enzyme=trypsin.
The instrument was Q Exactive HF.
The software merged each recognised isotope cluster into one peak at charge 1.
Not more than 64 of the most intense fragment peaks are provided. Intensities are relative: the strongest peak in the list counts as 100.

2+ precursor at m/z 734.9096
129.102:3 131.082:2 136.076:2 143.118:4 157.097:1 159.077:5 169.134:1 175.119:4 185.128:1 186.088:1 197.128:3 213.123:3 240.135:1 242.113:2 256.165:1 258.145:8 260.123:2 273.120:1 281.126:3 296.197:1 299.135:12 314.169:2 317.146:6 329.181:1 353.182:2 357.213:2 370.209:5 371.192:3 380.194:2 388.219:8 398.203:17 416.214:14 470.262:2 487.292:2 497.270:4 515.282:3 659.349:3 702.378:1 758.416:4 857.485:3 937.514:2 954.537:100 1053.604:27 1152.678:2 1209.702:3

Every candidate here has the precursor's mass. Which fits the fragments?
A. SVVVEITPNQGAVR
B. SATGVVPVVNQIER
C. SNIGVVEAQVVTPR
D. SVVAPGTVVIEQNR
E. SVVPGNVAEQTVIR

Chosen: B (SATGVVPVVNQIER). Match counts for b and y ions: 1 for A, 13 for B, 1 for C, 5 for D and 2 for E.

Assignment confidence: firm, 99%
Assignments: 129.10 int. GV-CO; 131.08 a2; 157.10 int. GV; 159.08 b2; 169.13 int. VP-CO; 175.12 y1; 197.13 int. VP; 240.14 int. TGV-H2O; 242.11 b3-H2O; 256.17 int. GVV; 258.15 int. TGV; 260.12 b3; 296.20 int. VVP; 299.14 b4-H2O; 317.15 b4; 329.18 int. ATGV; 353.18 int. QIE-H2O; 357.21 int. TGVV; 371.19 int. QIE; 388.22 a5; 398.20 b5-H2O; 416.21 b5; 497.27 b6-H2O; 515.28 b6; 659.35 y5; 758.42 y6; 857.49 y7; 937.51 y8-NH3; 954.54 y8; 1053.60 y9; 1152.68 y10; 1209.70 y11